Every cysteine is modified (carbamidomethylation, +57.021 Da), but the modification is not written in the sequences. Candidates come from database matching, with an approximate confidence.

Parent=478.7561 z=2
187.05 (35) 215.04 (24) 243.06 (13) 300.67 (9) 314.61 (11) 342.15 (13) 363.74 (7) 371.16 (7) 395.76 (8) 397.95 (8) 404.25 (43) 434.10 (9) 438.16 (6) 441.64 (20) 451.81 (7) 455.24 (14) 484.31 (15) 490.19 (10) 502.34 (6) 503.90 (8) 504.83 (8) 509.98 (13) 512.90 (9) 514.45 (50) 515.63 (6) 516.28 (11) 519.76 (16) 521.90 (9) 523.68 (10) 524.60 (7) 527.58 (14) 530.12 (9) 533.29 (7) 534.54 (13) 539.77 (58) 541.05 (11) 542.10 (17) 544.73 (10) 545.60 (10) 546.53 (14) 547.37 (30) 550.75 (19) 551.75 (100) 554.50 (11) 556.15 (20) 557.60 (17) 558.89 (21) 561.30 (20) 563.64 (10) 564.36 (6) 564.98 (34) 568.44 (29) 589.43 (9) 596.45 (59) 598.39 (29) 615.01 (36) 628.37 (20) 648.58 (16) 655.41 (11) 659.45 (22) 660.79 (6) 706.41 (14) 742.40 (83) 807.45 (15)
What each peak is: 187.05 [a2], 215.04 [b2], 243.06 [y2], 342.15 [y3], 371.16 [b4-H2O], 455.24 [y4], 484.31 [b5-H2O], 502.34 [b5], 568.44 [y5], 655.41 [y6], 742.40 [y7]
Rank 1: DVSSIIVSH (high, 99%)
Elemental formula: C41H69N11O15; Share of listed intensity explained: 21%; Source protein: Elongation factor 3 (tef3, O94489); Species: Schizosaccharomyces pombe; Precursor neutral mass: 955.498 Da

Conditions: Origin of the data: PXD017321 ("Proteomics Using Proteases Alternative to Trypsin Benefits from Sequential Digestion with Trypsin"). Species sampled: Schizosaccharomyces pombe OY26. Which instrument and fragmentation? LTQ Orbitrap Elite and CID. Fragment m/z values are accurate only to about 0.5.